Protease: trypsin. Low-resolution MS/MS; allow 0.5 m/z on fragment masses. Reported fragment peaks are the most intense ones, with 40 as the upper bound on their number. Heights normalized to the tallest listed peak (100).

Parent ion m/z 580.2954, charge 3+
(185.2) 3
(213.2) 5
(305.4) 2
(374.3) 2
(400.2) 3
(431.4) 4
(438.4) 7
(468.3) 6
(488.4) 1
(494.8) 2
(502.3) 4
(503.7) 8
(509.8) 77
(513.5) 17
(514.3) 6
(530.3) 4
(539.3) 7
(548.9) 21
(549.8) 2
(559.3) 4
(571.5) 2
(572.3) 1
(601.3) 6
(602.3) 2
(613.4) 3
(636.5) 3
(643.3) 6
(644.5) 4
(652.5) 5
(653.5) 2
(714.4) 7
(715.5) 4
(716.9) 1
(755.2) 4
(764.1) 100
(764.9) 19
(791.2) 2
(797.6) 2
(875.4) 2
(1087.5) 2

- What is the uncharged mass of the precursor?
  1737.864 Da, from (m/z − 1.00728) × 3.

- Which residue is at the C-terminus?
  Lysine (K)

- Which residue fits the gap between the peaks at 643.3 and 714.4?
  Gap of 71.1 observed, consistent with residue mass 71.0 for alanine (A).

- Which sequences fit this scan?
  {"LVPGFEAPEM[Oxidation]LAYSAK": "99%"}

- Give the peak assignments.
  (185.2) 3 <a2>
(213.2) 5 <b2>
(305.4) 2 <none>
(374.3) 2 <none>
(400.2) 3 <y7²⁺>
(431.4) 4 <none>
(438.4) 7 <none>
(468.3) 6 <y4>
(488.4) 1 <none>
(494.8) 2 <none>
(502.3) 4 <none>
(503.7) 8 <none>
(509.8) 77 <none>
(513.5) 17 <y9²⁺>
(514.3) 6 <none>
(530.3) 4 <none>
(539.3) 7 <y5>
(548.9) 21 <y10²⁺>
(549.8) 2 <none>
(559.3) 4 <none>
(571.5) 2 <none>
(572.3) 1 <none>
(601.3) 6 <b11²⁺>
(602.3) 2 <none>
(613.4) 3 <y11²⁺>
(636.5) 3 <b12²⁺>
(643.3) 6 <b6>
(644.5) 4 <none>
(652.5) 5 <y6>
(653.5) 2 <y6 isotope>
(714.4) 7 <b7>
(715.5) 4 <none>
(716.9) 1 <none>
(755.2) 4 <none>
(764.1) 100 <y14²⁺>
(764.9) 19 <none>
(791.2) 2 <none>
(797.6) 2 <none>
(875.4) 2 <none>
(1087.5) 2 <b10>

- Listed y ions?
  y4, y5, y6, y7, y9, y10, y11 and y14.